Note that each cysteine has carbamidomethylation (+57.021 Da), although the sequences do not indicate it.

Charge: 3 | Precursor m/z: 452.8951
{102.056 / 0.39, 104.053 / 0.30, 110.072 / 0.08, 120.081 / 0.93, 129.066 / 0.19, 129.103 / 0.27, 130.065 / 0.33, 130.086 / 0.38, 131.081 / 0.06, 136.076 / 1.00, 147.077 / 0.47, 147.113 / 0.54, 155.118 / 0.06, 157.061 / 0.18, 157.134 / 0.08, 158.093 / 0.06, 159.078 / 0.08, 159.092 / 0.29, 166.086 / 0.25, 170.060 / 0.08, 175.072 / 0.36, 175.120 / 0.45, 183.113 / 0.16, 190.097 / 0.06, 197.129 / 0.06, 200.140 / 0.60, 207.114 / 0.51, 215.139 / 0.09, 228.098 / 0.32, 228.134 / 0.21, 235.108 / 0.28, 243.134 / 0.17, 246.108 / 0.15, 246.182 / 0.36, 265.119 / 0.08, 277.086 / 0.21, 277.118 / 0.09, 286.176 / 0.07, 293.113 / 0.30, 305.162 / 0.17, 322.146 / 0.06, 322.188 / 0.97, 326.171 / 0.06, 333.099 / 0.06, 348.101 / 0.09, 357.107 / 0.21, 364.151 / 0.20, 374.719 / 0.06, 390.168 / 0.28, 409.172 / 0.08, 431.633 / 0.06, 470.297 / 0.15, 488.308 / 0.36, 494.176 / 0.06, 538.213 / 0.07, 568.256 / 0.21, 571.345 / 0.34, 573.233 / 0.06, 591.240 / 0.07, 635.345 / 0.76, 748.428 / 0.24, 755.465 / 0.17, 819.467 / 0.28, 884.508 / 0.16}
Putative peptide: SSAYEALM[+15.9949]EIVK 0.99
Error: -0.6 ppm; Cleavages seen: 9 of 11; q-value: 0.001; Order not fixed by the main ion series: E9-I10
Explained peaks:
136.076: imm. Y
635.345: y5
147.113: y1
147.077: a2
102.056: imm. E
130.086: y1-NH3
175.072: b2
246.182: y2
488.308: y4
571.345: y5-CH4SO
228.098: b3-H2O
104.053: imm. M
819.467: y7
390.168: int(LM[+15.9949]E)
129.103: y1-H2O
748.428: y6
364.151: int(AYE)
157.061: b2-H2O
755.465: y7-CH4SO
884.508: y8-CH4SO
246.108: b3
470.297: y4-H2O
409.172: b4
538.213: b5
591.240: b6-H2O
374.719: y6^2

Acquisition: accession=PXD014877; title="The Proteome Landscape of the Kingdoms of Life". Experimental condition: organism: Gallus gallus; fraction: high-pH fraction 7. The proteins were cleaved with trypsin. Spectra from Q Exactive, fragmentation method HCD.